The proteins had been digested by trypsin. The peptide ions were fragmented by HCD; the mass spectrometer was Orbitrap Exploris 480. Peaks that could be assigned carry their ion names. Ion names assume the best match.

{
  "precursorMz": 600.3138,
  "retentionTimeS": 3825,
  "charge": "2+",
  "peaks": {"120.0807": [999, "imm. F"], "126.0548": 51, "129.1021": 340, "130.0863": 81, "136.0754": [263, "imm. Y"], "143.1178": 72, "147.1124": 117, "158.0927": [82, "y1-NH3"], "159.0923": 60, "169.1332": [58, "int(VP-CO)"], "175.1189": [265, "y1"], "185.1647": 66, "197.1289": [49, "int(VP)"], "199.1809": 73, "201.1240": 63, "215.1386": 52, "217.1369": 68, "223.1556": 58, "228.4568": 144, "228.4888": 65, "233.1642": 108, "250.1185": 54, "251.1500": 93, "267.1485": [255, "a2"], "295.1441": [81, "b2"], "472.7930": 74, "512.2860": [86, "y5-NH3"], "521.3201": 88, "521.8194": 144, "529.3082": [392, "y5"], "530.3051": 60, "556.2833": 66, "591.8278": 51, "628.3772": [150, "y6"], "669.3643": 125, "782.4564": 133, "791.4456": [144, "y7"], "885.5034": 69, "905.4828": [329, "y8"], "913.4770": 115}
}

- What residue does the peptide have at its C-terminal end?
  It is arginine (R).

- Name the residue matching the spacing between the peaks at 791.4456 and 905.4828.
  The step is 114.0372; asparagine (N) has residue mass 114.0429 and matches it.

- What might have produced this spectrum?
  FFNYVPSGIR (confidence 99%)

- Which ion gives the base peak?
  Peak at m/z 120.0807, assigned imm. F: the immonium ion of phenylalanine.